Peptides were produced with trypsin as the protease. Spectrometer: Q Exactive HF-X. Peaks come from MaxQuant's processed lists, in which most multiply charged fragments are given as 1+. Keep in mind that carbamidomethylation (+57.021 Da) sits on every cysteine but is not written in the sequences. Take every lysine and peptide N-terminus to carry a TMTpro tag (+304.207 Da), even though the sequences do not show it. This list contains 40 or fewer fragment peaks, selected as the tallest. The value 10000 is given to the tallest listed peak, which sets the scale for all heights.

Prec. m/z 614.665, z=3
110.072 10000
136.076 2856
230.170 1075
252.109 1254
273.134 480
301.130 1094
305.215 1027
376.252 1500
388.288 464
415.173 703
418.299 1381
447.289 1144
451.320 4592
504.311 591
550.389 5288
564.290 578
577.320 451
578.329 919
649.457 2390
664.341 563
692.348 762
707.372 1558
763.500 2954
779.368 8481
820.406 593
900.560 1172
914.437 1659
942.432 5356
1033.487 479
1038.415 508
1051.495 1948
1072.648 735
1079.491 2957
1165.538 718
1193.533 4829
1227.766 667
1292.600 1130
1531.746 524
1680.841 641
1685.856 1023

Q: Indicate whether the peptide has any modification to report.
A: The answer is no.

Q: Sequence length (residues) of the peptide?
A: Residue count: 11.

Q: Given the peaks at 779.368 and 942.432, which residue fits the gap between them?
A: Measured gap 163.064 versus residue mass 163.063: a match to tyrosine (Y).

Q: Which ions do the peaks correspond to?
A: 451.320 y1 +K, 550.389 y2 +V, 649.457 y3 +V, 763.500 y4 +N, 900.560 y5 +H, 376.252 b1 +A, 447.289 b2 +A, 504.311 b3 +G, 664.341 b4 +C, 779.368 b5 +D, 942.432 b6 +Y, 1079.491 b7 +H, 1193.533 b8 +N, 1292.600 b9 +V, 914.437 a6, 1051.495 a7, 1165.538 a8, 252.109 internal HN, 273.134 internal YH-CO, 301.130 internal YH, 415.173 internal YHN, 110.072 imm(H), 136.076 imm(Y), 305.215 tag ion

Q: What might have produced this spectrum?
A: AAGCDYHNVVK - confident, 99%

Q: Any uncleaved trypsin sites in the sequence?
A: There are none.